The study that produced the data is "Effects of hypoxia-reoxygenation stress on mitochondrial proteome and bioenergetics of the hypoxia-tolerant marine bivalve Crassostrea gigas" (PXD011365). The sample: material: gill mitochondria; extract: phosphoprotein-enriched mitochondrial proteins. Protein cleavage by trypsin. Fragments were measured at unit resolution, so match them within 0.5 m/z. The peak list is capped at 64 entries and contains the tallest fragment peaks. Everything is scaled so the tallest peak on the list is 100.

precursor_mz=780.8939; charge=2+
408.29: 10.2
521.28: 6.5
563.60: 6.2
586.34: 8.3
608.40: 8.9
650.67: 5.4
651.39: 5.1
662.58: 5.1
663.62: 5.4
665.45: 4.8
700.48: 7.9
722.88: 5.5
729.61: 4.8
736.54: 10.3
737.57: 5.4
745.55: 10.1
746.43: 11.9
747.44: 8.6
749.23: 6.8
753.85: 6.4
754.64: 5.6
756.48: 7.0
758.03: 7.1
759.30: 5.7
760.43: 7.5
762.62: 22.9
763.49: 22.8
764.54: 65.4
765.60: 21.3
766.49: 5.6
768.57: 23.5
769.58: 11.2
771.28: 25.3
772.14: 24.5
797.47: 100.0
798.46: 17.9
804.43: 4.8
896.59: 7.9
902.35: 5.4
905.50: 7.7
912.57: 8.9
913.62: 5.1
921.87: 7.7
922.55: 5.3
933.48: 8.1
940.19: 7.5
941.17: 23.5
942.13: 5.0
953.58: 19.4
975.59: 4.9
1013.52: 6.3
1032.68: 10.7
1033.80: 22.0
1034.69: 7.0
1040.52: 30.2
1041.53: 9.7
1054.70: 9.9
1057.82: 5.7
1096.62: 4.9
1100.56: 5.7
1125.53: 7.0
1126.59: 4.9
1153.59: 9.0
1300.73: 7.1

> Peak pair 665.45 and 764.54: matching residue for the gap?
Subtraction gives 99.09, which matches the residue mass of valine (V) (99.07).

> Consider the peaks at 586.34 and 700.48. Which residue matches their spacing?
The observed gap, 114.14, agrees with the residue mass of asparagine (N), 114.04.

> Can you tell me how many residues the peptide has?
Its length is 14 residues.

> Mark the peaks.
586.34 = y(5); 700.48 = y(6) +N; 797.47 = y(7) +P; 896.59 = y(8) +V; 953.58 = y(9) +G; 1040.52 = y(10) +S; 1153.59 = y(11) +I; 1300.73 = y(12) +F; 408.29 = b(3) +M[Oxidation]IF; 521.28 = b(4) +I; 608.40 = b(5) +S; 665.45 = b(6) +G; 764.54 = b(7) +V; 975.59 = b(9) +PN; 746.43 = b(7)-H2O; 1054.70 = b(10)-H2O; 765.60 = b(7) isotope; 798.46 = y(7) isotope; 1041.53 = y(10) isotope

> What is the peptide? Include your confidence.
M[Oxidation]IFISGVPNPNAER
Posterior probability: 0.99

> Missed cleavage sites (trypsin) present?
No site was missed.